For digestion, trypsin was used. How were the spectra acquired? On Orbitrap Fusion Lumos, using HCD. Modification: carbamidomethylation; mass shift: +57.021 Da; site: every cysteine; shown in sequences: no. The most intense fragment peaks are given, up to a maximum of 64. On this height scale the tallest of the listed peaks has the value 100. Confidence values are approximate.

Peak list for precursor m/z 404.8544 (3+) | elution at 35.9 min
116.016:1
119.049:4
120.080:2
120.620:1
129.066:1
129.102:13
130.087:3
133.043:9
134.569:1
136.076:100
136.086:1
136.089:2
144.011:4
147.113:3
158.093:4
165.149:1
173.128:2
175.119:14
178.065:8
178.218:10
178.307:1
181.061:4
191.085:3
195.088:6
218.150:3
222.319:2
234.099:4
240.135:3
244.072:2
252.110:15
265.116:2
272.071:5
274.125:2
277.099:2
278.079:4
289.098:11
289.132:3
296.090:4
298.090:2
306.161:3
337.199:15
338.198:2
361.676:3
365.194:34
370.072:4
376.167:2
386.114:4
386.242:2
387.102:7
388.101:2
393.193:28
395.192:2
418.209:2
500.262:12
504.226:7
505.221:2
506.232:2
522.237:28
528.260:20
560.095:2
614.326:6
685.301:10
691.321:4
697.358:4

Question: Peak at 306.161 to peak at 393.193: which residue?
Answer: gap=87.032; residue=serine (S); residue mass=87.032

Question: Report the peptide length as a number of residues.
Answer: 10 residues long.

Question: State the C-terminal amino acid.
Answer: Arginine, symbol R.

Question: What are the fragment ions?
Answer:
136.076: immonium Y
158.093: y1-NH3
175.119: y1
195.088: b2
234.099: b3-H2O
252.110: b3
289.132: y2-NH3
306.161: y2
337.199: a4
365.194: b4
376.167: y3-NH3
393.193: y3
500.262: a5
504.226: y4-H2O
522.237: y4
528.260: b5
685.301: y5
691.321: b6

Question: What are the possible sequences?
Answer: {"HGGLYYESMR": "secure"}

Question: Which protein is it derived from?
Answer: Complement factor H (CFH, H9H3P6), residues 332 to 341; it is shared, with other genes numbering 3.

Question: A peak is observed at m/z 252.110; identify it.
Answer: At m/z 252.110 the ion is b3, which denotes the first 3 residues (HGG), charge 1+.